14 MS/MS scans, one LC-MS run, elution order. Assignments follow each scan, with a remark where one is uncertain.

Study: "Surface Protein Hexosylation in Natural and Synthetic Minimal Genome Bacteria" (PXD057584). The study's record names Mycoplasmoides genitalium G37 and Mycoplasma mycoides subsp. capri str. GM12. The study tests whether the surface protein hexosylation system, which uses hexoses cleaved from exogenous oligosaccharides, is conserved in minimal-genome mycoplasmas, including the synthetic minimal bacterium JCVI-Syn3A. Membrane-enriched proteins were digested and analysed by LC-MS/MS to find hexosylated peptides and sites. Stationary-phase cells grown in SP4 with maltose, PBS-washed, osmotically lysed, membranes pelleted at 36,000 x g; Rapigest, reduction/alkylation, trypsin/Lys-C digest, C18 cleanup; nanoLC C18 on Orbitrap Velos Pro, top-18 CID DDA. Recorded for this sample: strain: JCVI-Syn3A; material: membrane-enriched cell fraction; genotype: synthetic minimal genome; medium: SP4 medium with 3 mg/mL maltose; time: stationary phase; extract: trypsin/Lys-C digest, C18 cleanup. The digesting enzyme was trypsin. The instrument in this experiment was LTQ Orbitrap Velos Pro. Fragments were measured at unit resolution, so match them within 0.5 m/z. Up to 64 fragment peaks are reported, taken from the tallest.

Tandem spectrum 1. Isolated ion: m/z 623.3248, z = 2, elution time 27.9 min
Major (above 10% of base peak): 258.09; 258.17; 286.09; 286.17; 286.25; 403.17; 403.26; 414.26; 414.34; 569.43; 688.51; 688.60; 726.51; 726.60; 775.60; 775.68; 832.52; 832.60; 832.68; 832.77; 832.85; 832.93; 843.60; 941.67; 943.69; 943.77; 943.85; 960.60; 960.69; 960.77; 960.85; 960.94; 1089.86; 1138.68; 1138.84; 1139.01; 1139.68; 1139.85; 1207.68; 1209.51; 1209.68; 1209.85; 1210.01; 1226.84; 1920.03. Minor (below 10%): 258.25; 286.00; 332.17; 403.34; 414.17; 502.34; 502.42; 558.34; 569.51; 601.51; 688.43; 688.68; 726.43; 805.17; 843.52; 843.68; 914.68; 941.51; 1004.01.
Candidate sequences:
1. [+57.0215]-VEQGSSVVAGQK [outside chance]
2. VE[+57.0215]QGSSVVAGQK [outside chance]
Peak annotations, assuming the first:
y3	332.17
y4	403.26
y5	502.42
y6	601.51
y7	688.51
y8	775.68
y9	832.68
y10	960.77
y11	1089.86
b2	286.17
b3	414.26
b5	558.34
b8	843.60
b9	914.68
b7-H2O	726.51
a2 or y2-NH3	258.17
y10-NH3 or a10	943.69

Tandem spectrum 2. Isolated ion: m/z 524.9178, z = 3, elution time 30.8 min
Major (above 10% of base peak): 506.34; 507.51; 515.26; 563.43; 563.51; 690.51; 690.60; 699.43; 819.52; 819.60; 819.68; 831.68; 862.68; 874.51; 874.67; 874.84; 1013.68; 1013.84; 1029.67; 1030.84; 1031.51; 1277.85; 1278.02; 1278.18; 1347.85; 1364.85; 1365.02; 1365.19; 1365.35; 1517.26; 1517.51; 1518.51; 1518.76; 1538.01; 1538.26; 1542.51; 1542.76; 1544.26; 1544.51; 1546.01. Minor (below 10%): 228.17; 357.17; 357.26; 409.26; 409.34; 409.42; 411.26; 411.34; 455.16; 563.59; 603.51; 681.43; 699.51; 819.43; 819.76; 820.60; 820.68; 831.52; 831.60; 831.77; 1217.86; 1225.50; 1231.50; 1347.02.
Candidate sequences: no confident match

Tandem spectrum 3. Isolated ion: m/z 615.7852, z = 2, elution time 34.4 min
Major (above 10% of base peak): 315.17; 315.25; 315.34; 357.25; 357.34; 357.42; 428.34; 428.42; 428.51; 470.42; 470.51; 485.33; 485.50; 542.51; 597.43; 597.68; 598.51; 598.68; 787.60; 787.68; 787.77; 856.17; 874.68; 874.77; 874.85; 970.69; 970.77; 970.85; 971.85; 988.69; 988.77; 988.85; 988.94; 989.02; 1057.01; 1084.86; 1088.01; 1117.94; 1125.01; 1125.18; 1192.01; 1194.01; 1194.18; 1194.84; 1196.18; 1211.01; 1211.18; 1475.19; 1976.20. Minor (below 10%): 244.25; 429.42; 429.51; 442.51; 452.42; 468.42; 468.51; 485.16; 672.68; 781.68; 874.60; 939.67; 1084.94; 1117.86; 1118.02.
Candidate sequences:
1. IENSDQYAYK [favoured]
Peak annotations:
y5	672.68
y6	787.68
y7	874.68
y8	988.85
y9	1117.94
b3	357.34
b9	1084.86
y8-H2O	970.77
b5-NH3	542.51

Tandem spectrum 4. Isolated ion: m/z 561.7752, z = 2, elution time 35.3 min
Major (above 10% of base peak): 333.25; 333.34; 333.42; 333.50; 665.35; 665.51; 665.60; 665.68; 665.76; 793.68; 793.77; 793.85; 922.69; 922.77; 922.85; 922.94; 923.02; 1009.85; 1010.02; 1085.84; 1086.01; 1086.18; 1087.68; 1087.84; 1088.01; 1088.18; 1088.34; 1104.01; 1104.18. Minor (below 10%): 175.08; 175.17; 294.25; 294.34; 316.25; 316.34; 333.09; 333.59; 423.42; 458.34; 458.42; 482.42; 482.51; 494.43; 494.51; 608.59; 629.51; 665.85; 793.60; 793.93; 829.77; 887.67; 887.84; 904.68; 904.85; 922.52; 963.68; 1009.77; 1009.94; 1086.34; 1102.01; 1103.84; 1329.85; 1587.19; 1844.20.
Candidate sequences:
1. LSEQGNAEFK [probable]
Modifications: none
Monoisotopic mass: 1121.5353 Da
Matched intensity: 27%
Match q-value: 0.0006
Residues the ladder does not order: F9-K10
Peak annotations:
y2	294.34
y3	423.42
y4	494.51
y5	608.59
y6	665.35
y6++	333.34
y7	793.77
y8	922.85
y9	1009.85
b4	458.42
b6	629.51
b8	829.77
y8-H2O	904.85

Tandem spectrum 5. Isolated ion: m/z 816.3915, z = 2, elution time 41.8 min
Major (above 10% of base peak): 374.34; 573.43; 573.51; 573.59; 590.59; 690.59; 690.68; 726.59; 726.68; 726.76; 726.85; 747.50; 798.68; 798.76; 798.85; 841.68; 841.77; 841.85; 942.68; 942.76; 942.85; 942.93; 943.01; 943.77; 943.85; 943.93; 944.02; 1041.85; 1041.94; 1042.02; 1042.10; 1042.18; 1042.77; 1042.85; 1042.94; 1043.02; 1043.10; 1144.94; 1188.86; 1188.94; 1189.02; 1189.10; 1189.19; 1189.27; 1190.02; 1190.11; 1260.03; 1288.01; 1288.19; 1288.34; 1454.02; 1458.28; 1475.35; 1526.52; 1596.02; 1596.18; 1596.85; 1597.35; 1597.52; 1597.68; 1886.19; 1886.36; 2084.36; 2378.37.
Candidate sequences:
1. TGGEVFVTDHTNAQR [probable]
Modifications: none
Monoisotopic mass: 1630.7699 Da
Matched intensity: 18%
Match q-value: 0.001
Residues the ladder does not order: T1-E4, H10-T11, N12-R15
Peak annotations:
y6	726.76
y7	841.77
y8	942.85
y9	1041.94
y10	1189.02
y11	1288.01
b7	690.68
b11	1144.94
b6-H2O	573.59

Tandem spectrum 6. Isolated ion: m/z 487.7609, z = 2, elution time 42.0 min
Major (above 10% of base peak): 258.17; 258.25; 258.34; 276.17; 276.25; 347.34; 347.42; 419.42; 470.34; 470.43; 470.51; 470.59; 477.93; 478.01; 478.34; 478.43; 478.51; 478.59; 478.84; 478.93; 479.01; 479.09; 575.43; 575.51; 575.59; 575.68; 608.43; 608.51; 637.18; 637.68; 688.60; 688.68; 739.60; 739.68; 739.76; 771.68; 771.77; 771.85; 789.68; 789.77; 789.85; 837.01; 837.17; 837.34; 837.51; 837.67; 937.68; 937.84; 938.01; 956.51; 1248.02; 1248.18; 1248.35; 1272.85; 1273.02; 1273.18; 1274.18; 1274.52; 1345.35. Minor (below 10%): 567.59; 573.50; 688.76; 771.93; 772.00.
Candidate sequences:
1. ANTLLEDAK [uncertain]
Peak annotations:
y5	575.51
y6	688.60
y7	789.68
p-H2O++	478.93

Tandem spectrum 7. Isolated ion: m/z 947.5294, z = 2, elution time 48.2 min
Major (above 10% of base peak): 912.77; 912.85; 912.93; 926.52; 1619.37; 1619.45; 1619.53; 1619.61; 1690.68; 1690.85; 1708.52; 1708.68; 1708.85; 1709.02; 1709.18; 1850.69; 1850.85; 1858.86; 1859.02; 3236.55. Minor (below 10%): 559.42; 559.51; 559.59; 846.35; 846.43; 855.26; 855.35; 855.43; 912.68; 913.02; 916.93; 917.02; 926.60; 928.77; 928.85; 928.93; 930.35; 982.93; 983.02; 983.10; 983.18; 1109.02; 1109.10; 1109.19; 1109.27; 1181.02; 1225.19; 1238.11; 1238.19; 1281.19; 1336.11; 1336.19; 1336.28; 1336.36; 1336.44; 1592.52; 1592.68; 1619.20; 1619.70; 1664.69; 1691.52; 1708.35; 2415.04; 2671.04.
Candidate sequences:
1. ADVVVITAGRPQKPGETR [outside chance]
Peak annotations:
y5	559.51
y8	912.85
y16	1708.35
b10	983.02
b13	1336.19
b16	1619.37
y10-NH3	1109.02

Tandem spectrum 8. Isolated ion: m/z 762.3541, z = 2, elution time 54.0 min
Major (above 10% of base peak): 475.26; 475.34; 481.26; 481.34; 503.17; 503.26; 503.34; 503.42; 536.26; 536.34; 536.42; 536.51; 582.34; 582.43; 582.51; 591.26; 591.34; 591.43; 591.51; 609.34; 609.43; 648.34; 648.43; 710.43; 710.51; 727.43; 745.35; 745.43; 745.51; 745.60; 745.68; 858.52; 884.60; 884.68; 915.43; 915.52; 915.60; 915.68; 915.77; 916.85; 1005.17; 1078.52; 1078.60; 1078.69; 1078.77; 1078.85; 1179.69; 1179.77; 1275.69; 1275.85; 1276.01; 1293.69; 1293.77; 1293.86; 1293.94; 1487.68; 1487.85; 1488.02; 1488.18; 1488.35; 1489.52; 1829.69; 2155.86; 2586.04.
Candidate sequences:
1. TENTYGIYTGYNK [probable]
Modifications: none
Monoisotopic mass: 1522.6940 Da
Matched intensity: 23%
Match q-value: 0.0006
Residues the ladder does not order: T1-E2, G10-K13
Peak annotations:
y4	481.26
y5	582.43
y6	745.51
y7	858.52
y8	915.60
y9	1078.69
y10	1179.77
y11	1293.86
b5	609.34
y6-H2O	727.43
y11-H2O	1275.85
b5-H2O	591.34
b6-H2O	648.43

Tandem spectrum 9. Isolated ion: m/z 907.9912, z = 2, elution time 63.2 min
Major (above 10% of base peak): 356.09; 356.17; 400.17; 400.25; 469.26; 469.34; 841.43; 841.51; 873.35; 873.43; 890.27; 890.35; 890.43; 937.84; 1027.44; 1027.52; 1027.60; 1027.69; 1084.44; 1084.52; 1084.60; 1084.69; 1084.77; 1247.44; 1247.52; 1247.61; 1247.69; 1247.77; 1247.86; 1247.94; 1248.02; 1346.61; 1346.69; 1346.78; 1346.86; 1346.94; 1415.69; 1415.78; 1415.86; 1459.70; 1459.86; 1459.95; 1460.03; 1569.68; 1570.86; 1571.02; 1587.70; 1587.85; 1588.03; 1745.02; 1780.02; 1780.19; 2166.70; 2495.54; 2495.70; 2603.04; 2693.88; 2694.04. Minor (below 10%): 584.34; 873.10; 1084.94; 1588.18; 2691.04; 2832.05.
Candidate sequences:
1. NIQIVYGGEQEAIKPR [secure]
Modifications: none
Monoisotopic mass: 1813.9686 Da
Matched intensity: 26%
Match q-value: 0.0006
Residues the ladder does not order: N1-I2, G8-E9, Q10-E11, A12-I13, K14-R16
Peak annotations:
y3	400.25
y5	584.34
y7	841.51
y9	1027.60
y10	1084.60
y11	1247.69
y12	1346.78
y13	1459.86
y14	1587.85
b3	356.17
b4	469.26
b13	1415.78
y14-NH3	1570.86

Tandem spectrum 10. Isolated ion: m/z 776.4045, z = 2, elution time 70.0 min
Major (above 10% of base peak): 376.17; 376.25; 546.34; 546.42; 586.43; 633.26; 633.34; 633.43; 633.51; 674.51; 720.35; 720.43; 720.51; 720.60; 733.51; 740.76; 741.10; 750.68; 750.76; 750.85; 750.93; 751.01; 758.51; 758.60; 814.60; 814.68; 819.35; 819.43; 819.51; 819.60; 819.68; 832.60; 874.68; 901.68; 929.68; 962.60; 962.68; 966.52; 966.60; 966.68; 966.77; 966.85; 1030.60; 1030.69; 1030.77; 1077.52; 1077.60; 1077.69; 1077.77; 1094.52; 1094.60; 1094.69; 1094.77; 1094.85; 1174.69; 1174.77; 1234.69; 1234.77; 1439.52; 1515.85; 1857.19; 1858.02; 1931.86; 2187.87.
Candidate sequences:
1. IGSTVQFVSSLDNK[+57.0215] [outside chance]
2. IGSTVQFVSSLD[+57.0215]NK [outside chance]
Peak annotations, assuming the first:
y4	546.34
y5	633.43
y6	720.43
y7	819.51
y8	966.60
y9	1094.69
b6	586.43
b7	733.51
b8	832.60
b12	1234.77
y9-NH3	1077.77
b8-H2O	814.60
b9-H2O	901.68

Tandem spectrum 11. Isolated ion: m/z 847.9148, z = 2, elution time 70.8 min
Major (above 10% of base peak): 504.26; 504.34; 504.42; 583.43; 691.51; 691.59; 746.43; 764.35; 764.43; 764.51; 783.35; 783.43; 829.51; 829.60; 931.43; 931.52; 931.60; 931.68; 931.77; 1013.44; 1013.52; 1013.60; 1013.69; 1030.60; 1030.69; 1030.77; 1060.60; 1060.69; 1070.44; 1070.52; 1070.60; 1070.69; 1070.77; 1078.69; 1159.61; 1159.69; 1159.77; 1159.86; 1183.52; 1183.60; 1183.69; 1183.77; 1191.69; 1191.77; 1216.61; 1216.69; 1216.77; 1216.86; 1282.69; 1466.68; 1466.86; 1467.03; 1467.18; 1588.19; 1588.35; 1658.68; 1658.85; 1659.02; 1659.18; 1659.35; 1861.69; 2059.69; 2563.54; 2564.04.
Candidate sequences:
1. IDSGYEVSNLINENK [probable]
Modifications: none
Monoisotopic mass: 1693.8159 Da
Matched intensity: 19%
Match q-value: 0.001
Residues the ladder does not order: I1-D2, S3-Y5, S8-L10, N12-K15
Peak annotations:
y4	504.34
y8	931.60
y9	1030.69
y10	1159.77
y13	1466.86
b7	764.43
b10	1078.69
b11	1191.69
y9-NH3	1013.69
b7-H2O	746.43
b10-H2O	1060.69

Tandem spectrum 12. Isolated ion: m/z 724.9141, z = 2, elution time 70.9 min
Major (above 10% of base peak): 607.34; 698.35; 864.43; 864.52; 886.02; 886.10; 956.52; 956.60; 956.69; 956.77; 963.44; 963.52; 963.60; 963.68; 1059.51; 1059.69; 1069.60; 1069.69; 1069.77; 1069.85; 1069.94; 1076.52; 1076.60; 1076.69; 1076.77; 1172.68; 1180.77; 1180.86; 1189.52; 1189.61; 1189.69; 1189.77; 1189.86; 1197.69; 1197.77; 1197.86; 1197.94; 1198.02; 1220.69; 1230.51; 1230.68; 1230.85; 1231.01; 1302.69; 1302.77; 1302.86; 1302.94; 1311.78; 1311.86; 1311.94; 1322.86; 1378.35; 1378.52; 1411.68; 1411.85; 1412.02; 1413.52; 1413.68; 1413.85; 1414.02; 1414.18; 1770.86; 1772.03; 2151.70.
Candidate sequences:
1. HNQLNDQILLIK [probable]
Modifications: none
Monoisotopic mass: 1447.8147 Da
Matched intensity: 21%
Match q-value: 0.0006
Residues the ladder does not order: D6-I8
Peak annotations:
y8	956.69
y9	1069.77
y10	1197.86
y11	1311.86
b5	607.34
b8	963.52
b9	1076.69
b10	1189.69
b11	1302.77
y10-NH3	1180.77
b9-NH3	1059.69
b10-NH3	1172.68

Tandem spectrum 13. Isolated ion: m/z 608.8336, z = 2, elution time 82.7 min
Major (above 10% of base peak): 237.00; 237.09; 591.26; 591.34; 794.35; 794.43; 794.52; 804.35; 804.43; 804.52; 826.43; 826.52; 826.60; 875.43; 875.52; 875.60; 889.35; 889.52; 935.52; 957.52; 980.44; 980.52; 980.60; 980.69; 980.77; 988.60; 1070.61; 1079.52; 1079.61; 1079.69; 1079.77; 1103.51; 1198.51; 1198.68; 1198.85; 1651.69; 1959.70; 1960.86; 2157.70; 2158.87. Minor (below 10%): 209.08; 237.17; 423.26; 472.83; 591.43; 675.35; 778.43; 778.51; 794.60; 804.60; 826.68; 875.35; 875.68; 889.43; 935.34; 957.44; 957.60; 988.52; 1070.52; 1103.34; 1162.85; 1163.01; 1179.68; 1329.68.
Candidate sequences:
1. HVSDLLEYLK [probable]
Modifications: none
Monoisotopic mass: 1215.6499 Da
Matched intensity: 20%
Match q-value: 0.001
Residues the ladder does not order: S3-D4, L5-E7
Peak annotations:
y3	423.26
y6	778.51
y8	980.60
y9	1079.69
b2	237.09
b7	794.43
b8	957.52
b9	1070.61
y7-H2O	875.52
a2	209.08

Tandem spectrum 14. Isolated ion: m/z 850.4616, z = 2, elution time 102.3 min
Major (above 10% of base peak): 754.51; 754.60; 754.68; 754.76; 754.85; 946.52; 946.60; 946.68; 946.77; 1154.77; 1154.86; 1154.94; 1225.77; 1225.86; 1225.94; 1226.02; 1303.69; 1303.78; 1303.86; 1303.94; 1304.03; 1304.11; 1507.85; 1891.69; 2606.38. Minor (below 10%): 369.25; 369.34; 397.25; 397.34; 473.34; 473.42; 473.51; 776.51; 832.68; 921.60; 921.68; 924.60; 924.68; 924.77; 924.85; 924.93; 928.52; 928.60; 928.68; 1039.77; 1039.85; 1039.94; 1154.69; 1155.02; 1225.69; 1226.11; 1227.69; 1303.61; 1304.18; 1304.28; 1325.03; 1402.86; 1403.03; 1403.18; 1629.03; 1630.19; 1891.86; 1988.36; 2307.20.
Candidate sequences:
1. FDLVADDGLPAIVNIK [favoured]
Peak annotations:
y4	473.42
y7	754.60
y9	924.68
y10	1039.85
y11	1154.86
y12	1225.86
y13	1325.03
b7	776.51
b9	946.68
b12	1227.69
b9-H2O	928.60